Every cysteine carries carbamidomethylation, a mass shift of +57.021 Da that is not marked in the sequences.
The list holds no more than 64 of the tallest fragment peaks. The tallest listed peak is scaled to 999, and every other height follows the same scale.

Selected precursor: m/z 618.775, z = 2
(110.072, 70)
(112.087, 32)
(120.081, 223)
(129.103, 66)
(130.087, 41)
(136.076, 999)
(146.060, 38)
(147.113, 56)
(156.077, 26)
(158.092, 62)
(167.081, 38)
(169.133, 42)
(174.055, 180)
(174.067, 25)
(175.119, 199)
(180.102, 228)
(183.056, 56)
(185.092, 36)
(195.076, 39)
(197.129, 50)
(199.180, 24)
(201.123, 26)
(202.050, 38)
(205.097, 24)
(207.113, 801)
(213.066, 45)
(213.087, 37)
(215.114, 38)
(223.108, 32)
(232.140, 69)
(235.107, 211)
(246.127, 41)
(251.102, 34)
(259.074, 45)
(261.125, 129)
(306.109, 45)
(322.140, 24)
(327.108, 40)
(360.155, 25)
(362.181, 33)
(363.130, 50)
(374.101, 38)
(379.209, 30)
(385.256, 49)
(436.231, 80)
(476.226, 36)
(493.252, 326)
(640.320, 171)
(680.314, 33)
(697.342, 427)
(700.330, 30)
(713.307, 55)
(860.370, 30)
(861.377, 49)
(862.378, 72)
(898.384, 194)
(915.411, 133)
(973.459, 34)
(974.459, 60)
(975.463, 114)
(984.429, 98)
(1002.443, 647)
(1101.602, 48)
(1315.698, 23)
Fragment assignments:
mz,ion
175.119,y1
232.140,y2
379.209,y3
436.231,y4
493.252,y5
640.320,y6
697.342,y7
915.411,y8
1002.443,y9
235.107,b2
322.140,b3
158.092,y1-NH3
215.114,y2-NH3
362.181,y3-NH3
476.226,y5-NH3
680.314,y7-NH3
898.384,y8-NH3
984.429,y9-H2O
207.113,a2
205.097,int(GF)
223.108,int(YS-CO)
251.102,int(YS)
306.109,int(SW(+31.99))
363.130,int(SW(+31.99)G)
112.087,imm(R-NH3)
120.081,imm(F)
136.076,imm(Y)
Proposed peptide: AYSW(+31.99)GFGGFGR
Confidence: 90%
PTMs: dioxidation on W4; Molecular formula: C58H73N15O16; Theoretical neutral mass: 1235.5360 Da; Explained intensity: 71%; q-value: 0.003; Precursor neutral mass: 1235.535 Da; Stretches of unproven order: A1-Y2

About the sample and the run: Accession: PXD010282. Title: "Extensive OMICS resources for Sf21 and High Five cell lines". The study covers Spodoptera frugiperda and Trichoplusia ni. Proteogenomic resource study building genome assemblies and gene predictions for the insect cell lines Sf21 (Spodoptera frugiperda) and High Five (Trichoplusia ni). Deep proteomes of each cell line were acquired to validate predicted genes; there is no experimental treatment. Sample details: strain: Sf21; material: cells; extract: tryptic peptides, high pH reversed-phase prefractionated; method: MaxQuant Andromeda peak list, HCD FTMS. The digestion used trypsin. Fragment m/z values are singly charged equivalents where a charge could be assigned, and as recorded otherwise.